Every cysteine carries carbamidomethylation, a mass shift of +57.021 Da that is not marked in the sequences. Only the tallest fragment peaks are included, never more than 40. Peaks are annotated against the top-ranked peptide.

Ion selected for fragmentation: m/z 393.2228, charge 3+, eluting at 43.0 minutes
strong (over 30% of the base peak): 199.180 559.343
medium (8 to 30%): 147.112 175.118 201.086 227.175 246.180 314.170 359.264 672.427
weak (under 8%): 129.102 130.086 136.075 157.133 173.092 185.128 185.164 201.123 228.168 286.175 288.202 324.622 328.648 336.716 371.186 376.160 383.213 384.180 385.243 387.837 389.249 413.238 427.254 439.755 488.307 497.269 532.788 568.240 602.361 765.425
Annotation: {"y1": 175.118, "y2": 288.202, "y4": 602.361, "y5": 765.425, "y5^2": 383.213, "y6^2": 439.755, "y7^2": 497.269, "y8^2": 532.788, "b2": 185.128, "b4": 413.238, "a2": 157.133, "a4": 385.243, "immonium Y": 136.075}
Match: IADIYNK(lac)IR
Chance of being right: 0.30
Measured neutral mass: 1176.647 Da

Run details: Source organism: Nitrososphaera viennensis EN76. Sample details: strain: EN76; material: membrane protein complex (ammonia monooxygenase band); treatment: DSSO cross-linking; medium: freshwater medium with ammonium chloride and pyruvate, continuous culture; extract: DDM membrane extract, BN-PAGE band 7. Proteins were digested with trypsin. Instrument used: Q Exactive HF. Fragmentation used: HCD.